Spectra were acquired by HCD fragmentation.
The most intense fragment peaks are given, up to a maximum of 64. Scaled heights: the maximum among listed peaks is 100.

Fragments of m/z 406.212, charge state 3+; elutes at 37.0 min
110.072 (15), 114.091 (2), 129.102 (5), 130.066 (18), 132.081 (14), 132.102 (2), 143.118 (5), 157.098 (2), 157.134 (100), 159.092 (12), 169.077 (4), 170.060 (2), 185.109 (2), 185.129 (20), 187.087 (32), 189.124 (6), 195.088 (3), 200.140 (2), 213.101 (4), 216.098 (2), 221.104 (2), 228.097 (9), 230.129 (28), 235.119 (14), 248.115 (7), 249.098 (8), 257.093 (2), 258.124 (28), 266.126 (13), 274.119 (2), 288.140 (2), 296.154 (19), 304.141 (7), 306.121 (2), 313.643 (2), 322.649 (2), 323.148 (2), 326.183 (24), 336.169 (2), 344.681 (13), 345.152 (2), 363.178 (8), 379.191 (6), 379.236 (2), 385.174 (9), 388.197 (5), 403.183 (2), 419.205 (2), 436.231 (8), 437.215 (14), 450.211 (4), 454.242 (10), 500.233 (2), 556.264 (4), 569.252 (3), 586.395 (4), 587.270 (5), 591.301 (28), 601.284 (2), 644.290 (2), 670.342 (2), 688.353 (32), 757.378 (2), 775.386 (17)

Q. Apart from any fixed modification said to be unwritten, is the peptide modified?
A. No, none to report.

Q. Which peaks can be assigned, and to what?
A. 110.072: H immonium, 114.091: y1-H2O, 132.102: y1, 157.134: a2, 159.092: W immonium, 185.129: b2, 189.124: y2, 195.088: internal HG, 230.129: internal AW-CO, 235.119: internal PH, 258.124: internal AW, 266.126: internal HQ, 274.119: internal WS, 296.154: y5++, 323.148: internal QHG, 326.183: y3, 336.169: y6-NH3++, 344.681: y6++, 363.178: internal PHQ, 379.191: y7-H2O++, 388.197: y7++, 403.183: internal HQH, 436.231: y4-H2O, 437.215: y4-NH3, 450.211: internal SPHQ, 454.242: y4, 591.301: y5, 688.353: y6, 757.378: y7-H2O, 775.386: y7

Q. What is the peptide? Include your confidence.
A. AIAWSPHQHGL - confident

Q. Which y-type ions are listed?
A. y1, y2, y3, y4, y5, y6 and y7.